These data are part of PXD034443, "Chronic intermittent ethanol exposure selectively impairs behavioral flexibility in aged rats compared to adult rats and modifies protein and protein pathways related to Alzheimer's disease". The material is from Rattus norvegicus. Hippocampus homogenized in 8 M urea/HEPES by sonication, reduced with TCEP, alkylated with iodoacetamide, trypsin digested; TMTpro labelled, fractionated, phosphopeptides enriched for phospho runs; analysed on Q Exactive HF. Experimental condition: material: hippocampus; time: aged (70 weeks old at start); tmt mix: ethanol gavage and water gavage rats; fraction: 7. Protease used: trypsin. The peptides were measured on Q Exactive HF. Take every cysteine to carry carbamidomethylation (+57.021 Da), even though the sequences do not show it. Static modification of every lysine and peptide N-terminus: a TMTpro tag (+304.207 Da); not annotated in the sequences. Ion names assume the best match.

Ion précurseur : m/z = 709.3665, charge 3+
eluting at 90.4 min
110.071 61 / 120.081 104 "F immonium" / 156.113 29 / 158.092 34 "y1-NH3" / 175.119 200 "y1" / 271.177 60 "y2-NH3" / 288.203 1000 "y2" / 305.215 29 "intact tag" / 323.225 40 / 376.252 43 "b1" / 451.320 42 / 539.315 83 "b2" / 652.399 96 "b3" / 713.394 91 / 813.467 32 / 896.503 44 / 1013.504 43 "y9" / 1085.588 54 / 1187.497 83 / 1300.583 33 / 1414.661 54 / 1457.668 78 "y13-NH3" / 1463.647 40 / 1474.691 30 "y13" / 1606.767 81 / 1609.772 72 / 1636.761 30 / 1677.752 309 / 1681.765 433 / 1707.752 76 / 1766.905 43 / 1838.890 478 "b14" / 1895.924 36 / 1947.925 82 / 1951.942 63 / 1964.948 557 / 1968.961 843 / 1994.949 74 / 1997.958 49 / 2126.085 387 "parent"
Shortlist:
1. AYLPVNESFGFTADLR with a sodium ion in place of a proton (+21.982 Da); the site is not settled - tentative, 40%
Precursor neutral mass: 2125.078 Da